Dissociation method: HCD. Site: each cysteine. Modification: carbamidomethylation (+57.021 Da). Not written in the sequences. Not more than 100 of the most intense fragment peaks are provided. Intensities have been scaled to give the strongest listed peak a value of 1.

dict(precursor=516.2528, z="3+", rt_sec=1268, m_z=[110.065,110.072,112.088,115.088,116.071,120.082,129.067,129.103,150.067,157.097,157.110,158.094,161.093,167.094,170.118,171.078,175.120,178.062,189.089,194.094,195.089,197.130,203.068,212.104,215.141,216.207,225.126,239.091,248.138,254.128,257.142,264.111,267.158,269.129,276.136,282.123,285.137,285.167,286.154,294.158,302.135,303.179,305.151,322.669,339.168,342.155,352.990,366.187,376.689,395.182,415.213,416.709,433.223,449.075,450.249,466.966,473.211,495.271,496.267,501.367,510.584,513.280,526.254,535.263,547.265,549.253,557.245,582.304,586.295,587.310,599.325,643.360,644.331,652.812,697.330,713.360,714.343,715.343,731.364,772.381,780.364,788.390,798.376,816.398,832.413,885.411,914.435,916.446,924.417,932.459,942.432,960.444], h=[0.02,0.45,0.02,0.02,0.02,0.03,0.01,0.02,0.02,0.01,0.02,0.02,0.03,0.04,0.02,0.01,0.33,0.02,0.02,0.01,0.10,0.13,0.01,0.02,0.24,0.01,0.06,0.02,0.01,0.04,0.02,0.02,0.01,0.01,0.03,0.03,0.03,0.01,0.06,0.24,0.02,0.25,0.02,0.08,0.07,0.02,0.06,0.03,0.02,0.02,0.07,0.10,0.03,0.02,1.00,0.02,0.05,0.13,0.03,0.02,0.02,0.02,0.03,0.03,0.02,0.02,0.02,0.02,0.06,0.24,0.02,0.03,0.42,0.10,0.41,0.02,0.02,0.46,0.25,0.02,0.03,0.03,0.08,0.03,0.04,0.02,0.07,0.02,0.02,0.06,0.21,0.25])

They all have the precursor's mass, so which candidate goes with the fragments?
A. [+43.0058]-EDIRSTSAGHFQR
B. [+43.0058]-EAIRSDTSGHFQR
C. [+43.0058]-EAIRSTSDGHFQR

Best fit: B

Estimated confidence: 99%
Peak assignments:
y1	175.12
y2	303.18
y3	450.25
y4	587.31
y4 2+	294.16
y5	644.33
y5 2+	322.67
y6	731.36
y6 2+	366.19
y7	832.41
y7 2+	416.71
b4	513.28
b4 2+	257.14
b6	715.34
b7	816.40
b9	960.44
b10 2+	549.25
y1-H2O	157.11
y1-NH3	158.09
y2-H2O	285.17
y2-NH3	286.15
y3-NH3	433.22
y6-H2O	713.36
y6-NH3	714.34
b3-H2O	339.17
b4-H2O	495.27
b4-H2O 2+	248.14
b5-H2O	582.30
b6-H2O	697.33
b7-H2O	798.38
b8-H2O	885.41
b9-H2O	942.43
a7	788.39
precursor-NH3 3+	510.58
int(TS-CO)	161.09
int(GH-CO)	167.09
int(TS-H2O)	171.08
int(TS)	189.09
int(GH)	195.09
int(SD)	203.07
int(SGH-H2O)	264.11
int(FQ)	276.14
int(SGH)	282.12
int(HF)	285.14
immonium H	110.07
immonium R-NH3	112.09
immonium F	120.08